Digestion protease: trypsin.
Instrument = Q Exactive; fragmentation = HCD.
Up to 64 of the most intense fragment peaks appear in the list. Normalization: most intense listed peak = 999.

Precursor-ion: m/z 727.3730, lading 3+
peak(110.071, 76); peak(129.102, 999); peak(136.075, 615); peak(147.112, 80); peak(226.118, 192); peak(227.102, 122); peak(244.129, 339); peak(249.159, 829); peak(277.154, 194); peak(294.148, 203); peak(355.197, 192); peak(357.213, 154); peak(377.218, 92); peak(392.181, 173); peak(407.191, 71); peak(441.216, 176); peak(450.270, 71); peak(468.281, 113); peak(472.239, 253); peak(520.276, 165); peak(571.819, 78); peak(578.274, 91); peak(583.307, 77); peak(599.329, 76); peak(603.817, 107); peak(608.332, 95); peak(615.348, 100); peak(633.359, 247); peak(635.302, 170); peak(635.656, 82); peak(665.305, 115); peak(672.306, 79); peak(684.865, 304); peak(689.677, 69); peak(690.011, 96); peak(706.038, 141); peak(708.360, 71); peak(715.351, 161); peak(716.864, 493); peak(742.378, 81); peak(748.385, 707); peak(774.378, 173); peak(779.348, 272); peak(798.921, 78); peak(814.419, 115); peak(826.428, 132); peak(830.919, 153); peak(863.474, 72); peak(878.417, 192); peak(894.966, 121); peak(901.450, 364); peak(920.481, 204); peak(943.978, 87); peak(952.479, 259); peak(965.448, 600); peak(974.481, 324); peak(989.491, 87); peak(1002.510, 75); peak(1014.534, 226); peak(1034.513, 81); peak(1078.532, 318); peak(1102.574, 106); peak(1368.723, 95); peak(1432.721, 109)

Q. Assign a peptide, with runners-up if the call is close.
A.
- LYDKIDPEKLSVNSHFM(ox)K: 99%

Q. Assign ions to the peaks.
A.
y1+: 147.112
y2+: 294.148
y3+: 441.216
y4+: 578.274
y5+: 665.305
y6+: 779.348
y7+: 878.417
y8+: 965.448
y9+: 1078.532
y10++: 603.817
y12+: 1432.721
y12++: 716.864
y13++: 774.378
y14++: 830.919
y15++: 894.966
y16++: 952.479
y17+++: 689.677
b2+: 277.154
b3+: 392.181
b4+: 520.276
b5+: 633.359
b6+: 748.385
b8+: 974.481
b9+: 1102.574
b10++: 608.332
b16++: 943.978
y1-H2O+: 129.102
y3-CH4SO+: 377.218
y6-CH4SO+: 715.351
y7-CH4SO+: 814.419
y8-CH4SO+: 901.450
y9-CH4SO+: 1014.534
y10-CH4SO++: 571.819
y12-CH4SO+: 1368.723
y12-CH4SO++: 684.865
y13-CH4SO++: 742.378
y14-CH4SO++: 798.921
y16-CH4SO++: 920.481
b5-H2O+: 615.348
b10-H2O++: 599.329
a2+: 249.159
p-CH4SO+++: 706.038
int. PE: 227.102
int. DK: 244.129
int. PEK: 355.197
int. DKI: 357.213
int. YDK: 407.191
int. PEKL: 468.281
int. DKID: 472.239
immonium H: 110.071
immonium Y: 136.075
y17+++ M+1: 690.011